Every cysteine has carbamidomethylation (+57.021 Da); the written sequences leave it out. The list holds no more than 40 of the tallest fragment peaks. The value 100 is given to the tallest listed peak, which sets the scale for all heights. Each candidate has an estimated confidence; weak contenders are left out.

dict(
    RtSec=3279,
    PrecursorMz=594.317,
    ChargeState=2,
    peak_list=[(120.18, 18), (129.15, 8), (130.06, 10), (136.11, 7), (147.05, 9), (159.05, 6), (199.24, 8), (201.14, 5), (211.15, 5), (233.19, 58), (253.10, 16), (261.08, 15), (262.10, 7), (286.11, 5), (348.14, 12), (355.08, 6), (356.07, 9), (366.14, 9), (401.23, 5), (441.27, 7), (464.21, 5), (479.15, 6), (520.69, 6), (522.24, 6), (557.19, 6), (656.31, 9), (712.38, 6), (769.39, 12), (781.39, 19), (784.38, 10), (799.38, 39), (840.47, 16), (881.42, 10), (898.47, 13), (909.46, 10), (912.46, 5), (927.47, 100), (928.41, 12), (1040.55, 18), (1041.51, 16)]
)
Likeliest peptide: FLSAIVSSVDK plus a sodium ion in place of a proton (+21.982 Da), site not determined
Probability correct: 90%
Source protein: Ras GTPase-activating-like protein IQGAP1 (IQGAP1, P46940)
Organism: Homo sapiens
Observed mass: 1186.619 Da
Identified fragments:
ion	m/z
y9	927.47
a2	233.19
y10	1040.55
y8	840.47
b10	1041.51
b2	261.08
y7	769.39
y9+i	928.41
b3	348.14
y9-H2O	909.46
y1-NH3	130.06
y6	656.31
y1	147.05
y3-NH3	366.14
y1-H2O	129.15
y10^2	520.69
y5	557.19
b4-H2O	401.23
y9^2	464.21

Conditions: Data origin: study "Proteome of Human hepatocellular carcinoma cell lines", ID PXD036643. The sample material stems from Homo sapiens. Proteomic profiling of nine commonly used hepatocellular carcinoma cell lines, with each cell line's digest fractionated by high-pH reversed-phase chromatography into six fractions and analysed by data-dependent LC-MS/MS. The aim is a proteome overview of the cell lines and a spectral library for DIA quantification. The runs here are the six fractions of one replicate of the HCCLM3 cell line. Experimental condition: run type: fraction series; strain: HCCLM3; material: cultured cells; health: hepatocellular carcinoma; medium: DMEM with 10% fetal bovine serum; extract: whole-cell lysate tryptic peptides, high-pH reversed-phase fractionated; fraction: 1. Digestion enzyme: trypsin. Fragmentation by HCD; spectra measured on Q Exactive HF. MS2 resolution: low (0.5 m/z tolerance).